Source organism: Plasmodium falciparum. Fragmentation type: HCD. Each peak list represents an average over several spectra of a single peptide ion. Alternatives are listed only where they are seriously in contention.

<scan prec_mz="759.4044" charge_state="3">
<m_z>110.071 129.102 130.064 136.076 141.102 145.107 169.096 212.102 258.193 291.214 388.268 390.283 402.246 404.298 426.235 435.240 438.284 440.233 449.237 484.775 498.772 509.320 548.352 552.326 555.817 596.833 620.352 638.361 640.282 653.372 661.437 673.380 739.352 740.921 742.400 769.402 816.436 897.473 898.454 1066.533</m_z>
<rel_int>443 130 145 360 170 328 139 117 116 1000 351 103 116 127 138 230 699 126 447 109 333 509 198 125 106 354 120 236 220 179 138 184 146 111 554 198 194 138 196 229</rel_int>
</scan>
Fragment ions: y1 +K(+144.10) 291.214 | y2 +F 438.284 | y3 +A 509.320 | y4 +E 638.361 | y5 +M 769.402 | y6 +E 898.454 | y8 +PA 1066.533 | b1 +(+144.10)-L 258.193 | b5 673.380 | b7 +SH 897.473 | b7 2+ 449.237 | b8 2+ +V 498.772 | y4-H2O 620.352 | b6-H2O 742.400 | b7-H2O 2+ 440.233 | b10-H2O 2+ 596.833 | int(PA-CO) 141.102 | int(PA) 169.096 | int(PN) 212.102 | int(PNFGSH) 640.282 | imm H 110.071 | cleaved tag 145.107
Sequence: (+144.10)-LPNFGSHVLTPAEMEAFK(+144.10) (confidence 99%)
Explained intensity: 70%
Bond coverage: 11 of 17
Order not fixed by the main ion series: P2-G5, S6-H7, L9-T10, P11-A12